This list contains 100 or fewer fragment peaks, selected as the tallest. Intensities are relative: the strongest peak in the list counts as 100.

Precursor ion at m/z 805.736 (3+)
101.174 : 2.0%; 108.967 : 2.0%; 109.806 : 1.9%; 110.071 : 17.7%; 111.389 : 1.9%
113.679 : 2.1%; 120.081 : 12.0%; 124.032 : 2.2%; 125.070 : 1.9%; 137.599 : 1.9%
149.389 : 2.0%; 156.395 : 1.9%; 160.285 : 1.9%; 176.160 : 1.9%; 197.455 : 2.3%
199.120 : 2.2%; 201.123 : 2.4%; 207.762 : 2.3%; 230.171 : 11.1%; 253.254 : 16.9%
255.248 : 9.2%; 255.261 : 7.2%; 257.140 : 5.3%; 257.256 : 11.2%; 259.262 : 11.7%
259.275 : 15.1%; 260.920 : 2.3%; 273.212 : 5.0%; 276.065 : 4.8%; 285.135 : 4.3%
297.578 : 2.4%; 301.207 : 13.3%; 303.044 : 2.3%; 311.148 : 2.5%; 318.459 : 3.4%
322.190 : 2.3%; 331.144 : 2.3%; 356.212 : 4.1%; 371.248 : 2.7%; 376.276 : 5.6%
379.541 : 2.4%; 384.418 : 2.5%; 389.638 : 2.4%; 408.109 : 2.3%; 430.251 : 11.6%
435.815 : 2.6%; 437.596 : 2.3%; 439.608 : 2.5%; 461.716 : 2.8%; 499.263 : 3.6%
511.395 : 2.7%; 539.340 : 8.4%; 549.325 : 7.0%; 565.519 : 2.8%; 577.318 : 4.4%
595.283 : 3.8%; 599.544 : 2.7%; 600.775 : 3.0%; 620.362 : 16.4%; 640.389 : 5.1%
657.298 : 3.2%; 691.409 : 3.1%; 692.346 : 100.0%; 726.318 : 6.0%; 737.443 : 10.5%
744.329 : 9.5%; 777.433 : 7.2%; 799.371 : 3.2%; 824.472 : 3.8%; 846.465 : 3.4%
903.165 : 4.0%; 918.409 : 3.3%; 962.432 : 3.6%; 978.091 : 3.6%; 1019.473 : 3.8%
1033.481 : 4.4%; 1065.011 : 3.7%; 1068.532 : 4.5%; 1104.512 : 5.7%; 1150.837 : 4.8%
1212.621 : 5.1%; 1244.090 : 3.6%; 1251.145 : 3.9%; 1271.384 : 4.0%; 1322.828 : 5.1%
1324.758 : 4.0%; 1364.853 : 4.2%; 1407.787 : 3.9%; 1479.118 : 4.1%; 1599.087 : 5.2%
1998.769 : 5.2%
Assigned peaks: 110.071 [Imm-H], 120.081 [Imm-F], 230.171 [whole tag], 737.443 [y4], 744.329 [b7], 539.340 [y2], 726.318 [b7-H2O], 1104.512 [b11], 376.276 [y1], 257.140 [a2], 640.389 [y3], 1212.621 [y8], 1033.481 [b10], 285.135 [b2], 824.472 [y5], 962.432 [b9], 657.298 [b6], 331.144 [int. AVC[Carbamidomethyl]]
Possible identities:
1. HFTVGDSFAAAVC[Carbamidomethyl]DLSPTYK[TMT6plex] [secure]
Molecular formula: C106[13C]4H164N25[15N]O33S
Calculated monoisotopic mass: 2414.1779 Da
Cleavages seen: 12 of 19
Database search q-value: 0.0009

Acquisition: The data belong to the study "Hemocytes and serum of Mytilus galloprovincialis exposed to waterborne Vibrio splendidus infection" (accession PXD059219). The biological material was derived from Mytilus galloprovincialis. Proteolytic enzyme: trypsin. The experiment used LTQ Orbitrap Elite as its mass spectrometer.